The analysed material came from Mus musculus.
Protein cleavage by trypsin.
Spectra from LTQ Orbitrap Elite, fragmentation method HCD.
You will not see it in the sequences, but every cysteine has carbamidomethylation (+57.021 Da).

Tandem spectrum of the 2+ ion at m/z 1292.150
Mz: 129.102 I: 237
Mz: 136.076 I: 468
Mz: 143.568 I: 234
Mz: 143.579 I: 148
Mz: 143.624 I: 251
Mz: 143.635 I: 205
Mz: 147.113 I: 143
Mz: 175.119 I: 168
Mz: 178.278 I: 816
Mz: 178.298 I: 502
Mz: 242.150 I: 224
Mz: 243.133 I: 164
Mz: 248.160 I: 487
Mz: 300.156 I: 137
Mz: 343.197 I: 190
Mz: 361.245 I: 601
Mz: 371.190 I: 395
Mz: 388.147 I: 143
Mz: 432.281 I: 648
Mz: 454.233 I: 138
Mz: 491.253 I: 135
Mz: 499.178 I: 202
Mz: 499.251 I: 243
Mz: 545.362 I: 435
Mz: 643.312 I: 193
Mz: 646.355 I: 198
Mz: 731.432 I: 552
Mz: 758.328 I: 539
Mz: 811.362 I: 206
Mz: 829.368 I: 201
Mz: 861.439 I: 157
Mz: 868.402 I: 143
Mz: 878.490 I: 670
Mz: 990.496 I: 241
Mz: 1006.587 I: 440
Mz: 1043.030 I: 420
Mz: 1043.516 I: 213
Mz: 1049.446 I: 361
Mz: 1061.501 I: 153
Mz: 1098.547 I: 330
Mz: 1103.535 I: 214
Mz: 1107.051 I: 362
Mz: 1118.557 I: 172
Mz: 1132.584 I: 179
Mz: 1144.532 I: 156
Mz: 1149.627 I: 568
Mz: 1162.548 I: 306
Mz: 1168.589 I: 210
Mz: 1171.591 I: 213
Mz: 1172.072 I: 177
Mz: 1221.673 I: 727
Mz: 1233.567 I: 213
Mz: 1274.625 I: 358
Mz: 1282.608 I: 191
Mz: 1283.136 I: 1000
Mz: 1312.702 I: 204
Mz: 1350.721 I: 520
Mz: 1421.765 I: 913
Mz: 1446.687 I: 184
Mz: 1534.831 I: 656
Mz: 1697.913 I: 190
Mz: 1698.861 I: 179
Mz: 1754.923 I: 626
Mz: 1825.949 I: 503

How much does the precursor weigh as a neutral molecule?
2582.285 Da, obtained as 2 × (m/z − 1.00728).

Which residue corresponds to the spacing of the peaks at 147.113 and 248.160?
The spacing comes out at 101.047. That corresponds to threonine (T), residue mass 101.048.

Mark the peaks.
129.102 y1-H2O | 136.076 imm. Y | 147.113 y1 | 242.150 b3 | 243.133 internal LE | 248.160 y2 | 300.156 internal GLE | 343.197 a4 | 361.245 y3 | 371.190 b4 | 388.147 internal QGSD | 432.281 y4 | 499.251 b5 | 545.362 y5 | 643.312 b7 | 731.432 y7 | 758.328 b8 | 811.362 b9-H2O | 829.368 b9 | 878.490 y8 | 1006.587 y9 | 1043.030 y20++ | 1049.446 b11 | 1098.547 y21-NH3++ | 1103.535 b22-NH3++ | 1107.051 y21++ | 1144.532 b12-H2O | 1162.548 b12 | 1168.589 b23++ | 1171.591 y22++ | 1221.673 y11 | 1233.567 b13 | 1283.136 precursor-H2O++ | 1350.721 y12 | 1421.765 y13 | 1534.831 y14 | 1697.913 y15 | 1754.923 y16 | 1825.949 y17

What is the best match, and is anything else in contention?
AGLEQGSDAGYLAESQKFGELALTK (confidence 0.99)

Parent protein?
Trifunctional enzyme subunit alpha, mitochondrial (Hadha, Q8BMS1), residues 310 to 334.

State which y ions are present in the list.
y1, y2, y3, y4, y5, y7, y8, y9, y11, y12, y13, y14, y15, y16, y17, y20, y21 and y22.

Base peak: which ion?
The peak at m/z 1283.136 is the ion precursor-H2O++, which here means the whole peptide after loss of water.